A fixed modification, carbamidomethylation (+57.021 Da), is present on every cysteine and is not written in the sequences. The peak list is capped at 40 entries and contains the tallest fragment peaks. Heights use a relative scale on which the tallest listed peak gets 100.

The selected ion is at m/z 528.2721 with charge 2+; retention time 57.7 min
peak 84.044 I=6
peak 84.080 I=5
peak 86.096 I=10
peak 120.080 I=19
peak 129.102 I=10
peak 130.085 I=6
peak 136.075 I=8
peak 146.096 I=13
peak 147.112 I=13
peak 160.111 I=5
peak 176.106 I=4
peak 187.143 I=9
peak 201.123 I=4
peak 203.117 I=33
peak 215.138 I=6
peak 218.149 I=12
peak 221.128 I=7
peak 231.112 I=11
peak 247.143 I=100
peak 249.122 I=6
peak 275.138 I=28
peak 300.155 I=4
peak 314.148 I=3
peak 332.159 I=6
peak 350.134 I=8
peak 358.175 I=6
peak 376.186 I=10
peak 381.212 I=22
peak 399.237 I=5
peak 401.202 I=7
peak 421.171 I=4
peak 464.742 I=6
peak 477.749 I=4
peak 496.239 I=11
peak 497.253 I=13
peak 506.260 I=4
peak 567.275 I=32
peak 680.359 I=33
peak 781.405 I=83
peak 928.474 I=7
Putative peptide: (+26)-TFTIADYAK
Certainty: moderate
Annotated peaks:
| m/z | ion |
|---|---|
| 84.08 | imm. K-NH3 |
| 86.10 | imm. L/I |
| 120.08 | imm. F |
| 129.10 | y1-H2O |
| 130.09 | y1-NH3 |
| 136.08 | imm. Y |
| 147.11 | y1 |
| 187.14 | internal TI-CO |
| 201.12 | y2-NH3 |
| 215.14 | internal TI |
| 218.15 | y2 |
| 221.13 | internal FT-CO |
| 231.11 | internal FT-H2O |
| 247.14 | a2 |
| 249.12 | internal FT |
| 275.14 | b2 |
| 300.16 | internal IAD |
| 350.13 | internal ADY |
| 358.18 | b3-H2O |
| 376.19 | b3 |
| 381.21 | y3 |
| 401.20 | internal TIAD |
| 421.17 | internal ADYA |
| 464.74 | y8++ |
| 496.24 | y4 |
| 567.28 | y5 |
| 680.36 | y6 |
| 781.41 | y7 |
| 928.47 | y8 |

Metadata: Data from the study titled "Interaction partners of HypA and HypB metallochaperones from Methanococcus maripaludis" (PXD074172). Taxonomy: Methanococcus maripaludis. Sample details: material: Strep-Tactin affinity-purified protein complexes. Digestion was done with trypsin. Spectra from Orbitrap Fusion Lumos.